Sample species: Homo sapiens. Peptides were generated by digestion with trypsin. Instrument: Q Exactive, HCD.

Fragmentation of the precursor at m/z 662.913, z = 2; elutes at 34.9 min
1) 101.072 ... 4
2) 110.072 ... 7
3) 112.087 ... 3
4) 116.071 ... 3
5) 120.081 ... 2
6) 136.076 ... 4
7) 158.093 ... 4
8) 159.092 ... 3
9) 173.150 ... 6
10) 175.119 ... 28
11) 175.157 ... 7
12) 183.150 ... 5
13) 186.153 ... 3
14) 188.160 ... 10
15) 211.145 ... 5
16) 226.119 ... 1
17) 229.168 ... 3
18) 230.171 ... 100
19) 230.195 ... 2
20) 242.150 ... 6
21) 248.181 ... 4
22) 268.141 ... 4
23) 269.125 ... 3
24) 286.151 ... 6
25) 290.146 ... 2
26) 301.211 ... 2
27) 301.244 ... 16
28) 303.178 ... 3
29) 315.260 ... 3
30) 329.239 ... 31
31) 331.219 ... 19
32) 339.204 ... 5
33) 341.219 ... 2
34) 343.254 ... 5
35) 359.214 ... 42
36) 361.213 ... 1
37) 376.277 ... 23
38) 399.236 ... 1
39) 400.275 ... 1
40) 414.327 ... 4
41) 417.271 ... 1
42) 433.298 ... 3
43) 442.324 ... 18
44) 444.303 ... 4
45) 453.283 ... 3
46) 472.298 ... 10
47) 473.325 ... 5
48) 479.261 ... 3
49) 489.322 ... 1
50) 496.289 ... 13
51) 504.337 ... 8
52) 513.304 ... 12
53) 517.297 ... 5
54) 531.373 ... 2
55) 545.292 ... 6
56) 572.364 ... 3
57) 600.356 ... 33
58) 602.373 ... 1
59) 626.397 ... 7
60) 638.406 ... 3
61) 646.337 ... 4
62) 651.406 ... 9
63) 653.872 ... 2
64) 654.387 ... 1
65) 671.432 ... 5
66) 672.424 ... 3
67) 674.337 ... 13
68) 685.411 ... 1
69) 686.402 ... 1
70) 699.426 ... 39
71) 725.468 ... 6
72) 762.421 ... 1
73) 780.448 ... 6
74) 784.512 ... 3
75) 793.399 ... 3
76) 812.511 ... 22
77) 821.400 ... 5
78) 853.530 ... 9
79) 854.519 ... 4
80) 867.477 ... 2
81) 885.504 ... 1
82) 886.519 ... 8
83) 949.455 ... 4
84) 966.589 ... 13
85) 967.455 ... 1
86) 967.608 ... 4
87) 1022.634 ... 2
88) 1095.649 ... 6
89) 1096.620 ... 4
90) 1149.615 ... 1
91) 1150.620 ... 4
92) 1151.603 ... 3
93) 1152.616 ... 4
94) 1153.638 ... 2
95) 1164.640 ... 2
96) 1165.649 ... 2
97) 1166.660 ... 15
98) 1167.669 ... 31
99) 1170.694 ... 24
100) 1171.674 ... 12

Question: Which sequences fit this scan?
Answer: [+229.1629]-EIQVIPLQR
Assignment confidence: firm
Also possible: none found

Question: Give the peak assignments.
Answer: Q immonium 101.072, R-17 immonium 112.087, y1-17 158.093, y1 175.119, whole tag 230.171, y2-17 286.151, y2 303.178, a1 331.219, int. PLQ 339.204, int. IQV 341.219, b1 359.214, y3-17 399.236, a2 444.303, b2 472.298, y4-17 496.289, a3 572.364, b3 600.356, y5 626.397, a4 671.432, b4 699.426, y6 725.468, a5 784.512, b5 812.511, y7 853.530

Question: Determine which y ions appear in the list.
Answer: y1, y2, y5, y6 and y7.